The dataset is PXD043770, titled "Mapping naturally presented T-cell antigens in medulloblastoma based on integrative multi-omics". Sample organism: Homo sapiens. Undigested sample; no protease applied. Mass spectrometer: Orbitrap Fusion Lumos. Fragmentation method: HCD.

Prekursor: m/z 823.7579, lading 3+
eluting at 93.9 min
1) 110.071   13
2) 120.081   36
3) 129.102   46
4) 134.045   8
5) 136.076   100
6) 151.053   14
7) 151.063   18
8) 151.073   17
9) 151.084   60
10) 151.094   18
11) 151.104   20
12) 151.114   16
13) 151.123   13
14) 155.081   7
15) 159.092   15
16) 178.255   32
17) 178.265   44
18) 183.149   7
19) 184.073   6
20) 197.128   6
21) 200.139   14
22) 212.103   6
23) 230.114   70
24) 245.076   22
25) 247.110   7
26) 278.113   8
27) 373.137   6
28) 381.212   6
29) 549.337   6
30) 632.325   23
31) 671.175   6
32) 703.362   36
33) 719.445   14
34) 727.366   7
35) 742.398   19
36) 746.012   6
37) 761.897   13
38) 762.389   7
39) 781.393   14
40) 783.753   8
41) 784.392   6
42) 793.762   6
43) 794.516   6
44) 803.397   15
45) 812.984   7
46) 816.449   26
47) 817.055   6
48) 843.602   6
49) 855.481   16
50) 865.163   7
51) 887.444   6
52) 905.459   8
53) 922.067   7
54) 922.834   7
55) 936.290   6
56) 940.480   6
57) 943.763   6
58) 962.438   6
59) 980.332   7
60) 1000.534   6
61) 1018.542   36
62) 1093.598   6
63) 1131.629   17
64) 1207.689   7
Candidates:
1. LPSTLTELYLYNNMIAKIQED (90%)
Modifications: none | Elemental formula: C111H177N25O36S | Precursor mass error: +0.4 ppm | Matched intensity: 32% | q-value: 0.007 | Protein: Toll-like receptor 7 (TLR7, Q9NYK1) | Position in protein: 223-243 | Protein's organism: Homo sapiens | Order taken from the database: L1-E7, Y11-M14, K17-E20
Ions assigned: {"y(1)": 134.045, "imm(Y)": 136.076, "a(2)": 183.149, "y(2)-H2O": 245.076, "y(3)-H2O": 373.137, "b(4)-H2O": 381.212, "y(5)": 632.325, "y(6)": 703.362, "b(7)": 742.398, "y(7)": 816.449, "b(8)": 855.481, "b(9)-H2O": 1000.534, "b(9)": 1018.542, "b(10)": 1131.629}